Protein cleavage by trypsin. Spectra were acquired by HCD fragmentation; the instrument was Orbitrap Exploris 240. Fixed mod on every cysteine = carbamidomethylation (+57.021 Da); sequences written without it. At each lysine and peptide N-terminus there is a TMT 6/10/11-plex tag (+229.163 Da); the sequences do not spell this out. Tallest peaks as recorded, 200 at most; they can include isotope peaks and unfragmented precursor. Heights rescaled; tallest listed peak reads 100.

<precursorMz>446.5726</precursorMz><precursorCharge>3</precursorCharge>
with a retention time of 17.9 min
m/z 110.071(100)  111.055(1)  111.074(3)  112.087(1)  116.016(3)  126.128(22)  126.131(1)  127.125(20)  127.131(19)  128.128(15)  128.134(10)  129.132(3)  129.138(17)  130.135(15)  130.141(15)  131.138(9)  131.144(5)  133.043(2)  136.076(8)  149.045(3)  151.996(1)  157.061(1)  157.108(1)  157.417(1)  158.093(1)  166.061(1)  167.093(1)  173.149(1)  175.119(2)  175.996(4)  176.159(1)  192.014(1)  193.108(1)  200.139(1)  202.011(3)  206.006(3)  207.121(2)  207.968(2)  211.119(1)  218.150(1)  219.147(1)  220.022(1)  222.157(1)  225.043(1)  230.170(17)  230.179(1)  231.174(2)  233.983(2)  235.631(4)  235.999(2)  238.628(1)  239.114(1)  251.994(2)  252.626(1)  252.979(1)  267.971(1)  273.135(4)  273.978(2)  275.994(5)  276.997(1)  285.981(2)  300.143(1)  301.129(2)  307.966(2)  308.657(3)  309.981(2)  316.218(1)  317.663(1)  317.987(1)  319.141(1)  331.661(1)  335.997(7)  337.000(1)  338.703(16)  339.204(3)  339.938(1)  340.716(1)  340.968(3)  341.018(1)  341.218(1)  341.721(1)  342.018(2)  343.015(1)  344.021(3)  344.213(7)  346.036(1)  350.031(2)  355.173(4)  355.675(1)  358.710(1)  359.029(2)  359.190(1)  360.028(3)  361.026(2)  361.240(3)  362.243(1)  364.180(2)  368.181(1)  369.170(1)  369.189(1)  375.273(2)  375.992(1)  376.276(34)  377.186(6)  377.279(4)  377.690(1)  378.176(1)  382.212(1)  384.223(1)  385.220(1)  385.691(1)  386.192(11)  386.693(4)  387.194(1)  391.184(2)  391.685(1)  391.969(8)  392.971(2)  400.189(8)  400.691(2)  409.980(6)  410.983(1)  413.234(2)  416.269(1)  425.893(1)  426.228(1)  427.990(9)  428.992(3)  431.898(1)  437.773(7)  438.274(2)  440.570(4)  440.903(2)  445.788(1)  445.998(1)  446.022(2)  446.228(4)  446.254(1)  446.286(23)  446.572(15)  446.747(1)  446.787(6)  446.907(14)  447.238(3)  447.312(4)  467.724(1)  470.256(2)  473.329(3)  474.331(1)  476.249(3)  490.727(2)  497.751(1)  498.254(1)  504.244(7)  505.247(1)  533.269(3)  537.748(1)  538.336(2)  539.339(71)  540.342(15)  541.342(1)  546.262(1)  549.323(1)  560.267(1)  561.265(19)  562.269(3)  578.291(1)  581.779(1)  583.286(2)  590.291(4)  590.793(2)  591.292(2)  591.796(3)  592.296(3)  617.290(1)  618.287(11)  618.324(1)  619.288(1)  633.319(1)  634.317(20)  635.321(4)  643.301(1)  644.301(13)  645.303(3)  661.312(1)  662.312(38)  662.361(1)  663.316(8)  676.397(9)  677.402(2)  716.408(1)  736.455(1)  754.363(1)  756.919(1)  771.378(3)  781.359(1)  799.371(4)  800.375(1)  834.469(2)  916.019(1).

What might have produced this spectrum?
NCGTHYK (0.98)

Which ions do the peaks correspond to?
m/z 110.07: immonium H
m/z 111.07: immonium H isotope
m/z 126.13: reporter
m/z 126.13: reporter
m/z 127.13: reporter
m/z 127.13: reporter
m/z 128.13: reporter
m/z 128.13: reporter
m/z 129.13: reporter
m/z 129.14: reporter
m/z 130.14: reporter
m/z 130.14: reporter
m/z 131.14: reporter
m/z 131.14: reporter
m/z 133.04: immonium C(cam)
m/z 136.08: immonium Y
m/z 211.12: internal-TH-28
m/z 230.17: tag ion
m/z 231.17: tag ion isotope
m/z 239.11: internal-TH
m/z 273.14: internal-HY-28
m/z 301.13: internal-HY
m/z 316.22: a1
m/z 338.70: y3^2+
m/z 339.20: y3^2+ isotope
m/z 344.21: b1
m/z 376.28: y1
m/z 377.28: y1 isotope
m/z 391.18: b5-18^2+
m/z 391.69: b5-18^2+ isotope
m/z 400.19: b5^2+
m/z 400.69: b5^2+ isotope
m/z 440.57: precursor-18^3+
m/z 440.90: precursor-18^3+ isotope
m/z 446.57: precursor^3+
m/z 446.91: precursor^3+ isotope
m/z 447.24: precursor^3+ 2nd isotope
m/z 476.25: a2
m/z 497.75: y6^2+
m/z 498.25: y6^2+ isotope
m/z 504.24: b2
m/z 505.25: b2 isotope
m/z 533.27: a3
m/z 539.34: y2
m/z 540.34: y2 isotope
m/z 541.34: y2 2nd isotope
m/z 561.27: b3
m/z 562.27: b3 isotope
m/z 634.32: a4
m/z 635.32: a4 isotope
m/z 644.30: b4-18
m/z 645.30: b4-18 isotope
m/z 662.31: b4
m/z 663.32: b4 isotope
m/z 676.40: y3
m/z 677.40: y3 isotope
m/z 771.38: a5
m/z 781.36: b5-18
m/z 799.37: b5
m/z 800.38: b5 isotope
m/z 834.47: y5